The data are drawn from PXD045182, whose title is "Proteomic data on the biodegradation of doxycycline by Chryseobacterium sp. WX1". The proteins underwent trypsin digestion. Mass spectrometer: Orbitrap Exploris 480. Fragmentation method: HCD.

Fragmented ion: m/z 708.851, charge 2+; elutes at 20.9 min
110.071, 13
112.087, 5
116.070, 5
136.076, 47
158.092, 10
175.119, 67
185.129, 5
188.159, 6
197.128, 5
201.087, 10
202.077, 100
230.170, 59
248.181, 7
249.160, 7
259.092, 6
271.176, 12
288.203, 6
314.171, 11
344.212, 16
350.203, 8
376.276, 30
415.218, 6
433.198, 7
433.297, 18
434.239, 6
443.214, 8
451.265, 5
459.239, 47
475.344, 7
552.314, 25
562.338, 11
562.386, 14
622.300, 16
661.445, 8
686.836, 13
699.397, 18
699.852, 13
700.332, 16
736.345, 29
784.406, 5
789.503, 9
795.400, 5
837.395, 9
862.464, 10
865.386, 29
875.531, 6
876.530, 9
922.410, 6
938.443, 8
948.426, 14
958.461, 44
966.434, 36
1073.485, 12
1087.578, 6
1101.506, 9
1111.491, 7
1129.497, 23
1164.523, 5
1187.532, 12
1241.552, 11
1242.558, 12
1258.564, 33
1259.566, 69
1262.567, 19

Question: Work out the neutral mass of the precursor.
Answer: 1415.687 Da = 2 × (m/z − 1.00728).

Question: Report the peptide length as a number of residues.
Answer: The peptide is 9 residues long.

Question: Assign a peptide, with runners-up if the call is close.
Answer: [TMT6plex]-NDYNETYLR - very strong

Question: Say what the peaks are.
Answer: 175.119 y1, 230.170 whole tag, 136.076 imm(Y), 459.239 b2, 958.461 y7, 966.434 b6, 865.386 b5, 736.345 b4, 552.314 y4, 1129.497 b7, 700.332 prec-NH3^2, 622.300 b3, 344.212 b1, 948.426 b6-H2O, 271.176 y2-NH3, 1073.485 y8, 158.092 y1-NH3, 837.395 a5, 1101.506 a7, 938.443 a6, 1111.491 b7-H2O, 288.203 y2, 434.239 y3-NH3, 451.265 y3, 112.087 imm(R-NH3), 795.400 y6

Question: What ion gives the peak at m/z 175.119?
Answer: At m/z 175.119: y1, corresponding to the last residue (R), charge 1+.

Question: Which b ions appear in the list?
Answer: b1, b2, b3, b4, b5, b6 and b7.

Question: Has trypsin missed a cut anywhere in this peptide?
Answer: None.